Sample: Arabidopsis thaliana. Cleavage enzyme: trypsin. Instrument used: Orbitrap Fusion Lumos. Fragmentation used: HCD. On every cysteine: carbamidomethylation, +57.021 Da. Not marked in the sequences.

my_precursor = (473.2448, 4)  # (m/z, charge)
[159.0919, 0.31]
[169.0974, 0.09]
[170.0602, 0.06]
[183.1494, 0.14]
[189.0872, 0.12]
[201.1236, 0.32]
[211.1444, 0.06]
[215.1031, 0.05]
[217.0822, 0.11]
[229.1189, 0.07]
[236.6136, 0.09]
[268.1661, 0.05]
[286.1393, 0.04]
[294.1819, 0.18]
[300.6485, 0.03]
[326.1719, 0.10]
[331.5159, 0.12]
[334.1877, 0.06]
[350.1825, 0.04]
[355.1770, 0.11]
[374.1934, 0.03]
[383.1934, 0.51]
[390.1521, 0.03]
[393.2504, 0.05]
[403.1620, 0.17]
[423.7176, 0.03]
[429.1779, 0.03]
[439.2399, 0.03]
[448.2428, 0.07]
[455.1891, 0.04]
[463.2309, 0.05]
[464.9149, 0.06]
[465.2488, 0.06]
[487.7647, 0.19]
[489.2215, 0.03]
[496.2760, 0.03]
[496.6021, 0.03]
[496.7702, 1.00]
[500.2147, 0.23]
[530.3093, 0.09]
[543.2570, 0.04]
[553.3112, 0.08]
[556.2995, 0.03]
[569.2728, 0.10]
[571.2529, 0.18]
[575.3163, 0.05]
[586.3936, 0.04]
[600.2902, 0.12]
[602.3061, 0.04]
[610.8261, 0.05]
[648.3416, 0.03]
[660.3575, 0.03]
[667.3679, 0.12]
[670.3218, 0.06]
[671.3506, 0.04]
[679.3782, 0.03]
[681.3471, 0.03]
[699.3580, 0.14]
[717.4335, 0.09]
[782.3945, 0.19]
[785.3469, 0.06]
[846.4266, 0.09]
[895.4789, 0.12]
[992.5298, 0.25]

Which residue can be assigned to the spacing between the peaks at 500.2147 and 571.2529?
The spacing comes out at 71.0382. That corresponds to alanine (A), residue mass 71.0371.

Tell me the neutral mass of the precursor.
Evaluating 4 × (m/z − 1.00728) gives 1888.950 Da.

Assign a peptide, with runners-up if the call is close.
SEWPAVDIPLDHHVFK [99%]

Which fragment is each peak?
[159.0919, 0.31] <immonium W>
[169.0974, 0.09] <int(PA)>
[170.0602, 0.06] <unassigned>
[183.1494, 0.14] <int(IP-CO)>
[189.0872, 0.12] <a2>
[201.1236, 0.32] <int(DI-CO)>
[211.1444, 0.06] <int(IP)>
[215.1031, 0.05] <int(VD)>
[217.0822, 0.11] <b2>
[229.1189, 0.07] <int(DI)>
[236.6136, 0.09] <unassigned>
[268.1661, 0.05] <int(PAV)>
[286.1393, 0.04] <int(AVD)>
[294.1819, 0.18] <y2>
[300.6485, 0.03] <unassigned>
[326.1719, 0.10] <int(DIP)>
[331.5159, 0.12] <y8^3+>
[334.1877, 0.06] <y5^2+>
[350.1825, 0.04] <unassigned>
[355.1770, 0.11] <int(WPA)>
[374.1934, 0.03] <int(HHV)>
[383.1934, 0.51] <int(PAVD)>
[390.1521, 0.03] <int(DHH)>
[393.2504, 0.05] <y3>
[403.1620, 0.17] <b3>
[423.7176, 0.03] <unassigned>
[429.1779, 0.03] <unassigned>
[439.2399, 0.03] <y7-H2O^2+>
[448.2428, 0.07] <y7^2+>
[455.1891, 0.04] <unassigned>
[463.2309, 0.05] <int(PLDH)>
[464.9149, 0.06] <unassigned>
[465.2488, 0.06] <unassigned>
[487.7647, 0.19] <y8-H2O^2+>
[489.2215, 0.03] <int(DHHV)>
[496.2760, 0.03] <int(PAVDI)>
[496.6021, 0.03] <y13^3+>
[496.7702, 1.00] <y8^2+>
[500.2147, 0.23] <b4>
[530.3093, 0.09] <y4>
[543.2570, 0.04] <a5>
[553.3112, 0.08] <y9^2+>
[556.2995, 0.03] <unassigned>
[569.2728, 0.10] <unassigned>
[571.2529, 0.18] <b5>
[575.3163, 0.05] <unassigned>
[586.3936, 0.04] <unassigned>
[600.2902, 0.12] <int(PLDHH)>
[602.3061, 0.04] <y10-NH3^2+>
[610.8261, 0.05] <y10^2+>
[648.3416, 0.03] <unassigned>
[660.3575, 0.03] <y11^2+>
[667.3679, 0.12] <y5>
[670.3218, 0.06] <b6>
[671.3506, 0.04] <unassigned>
[679.3782, 0.03] <unassigned>
[681.3471, 0.03] <unassigned>
[699.3580, 0.14] <int(PLDHHV)>
[717.4335, 0.09] <unassigned>
[782.3945, 0.19] <y6>
[785.3469, 0.06] <b7>
[846.4266, 0.09] <unassigned>
[895.4789, 0.12] <y7>
[992.5298, 0.25] <y8>

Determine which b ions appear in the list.
b2, b3, b4, b5, b6 and b7.

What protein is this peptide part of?
Bifunctional purple acid phosphatase 26 (PAP26, Q949Y3), residues 31 to 46; the same sequence is also encoded elsewhere (other genes: 1).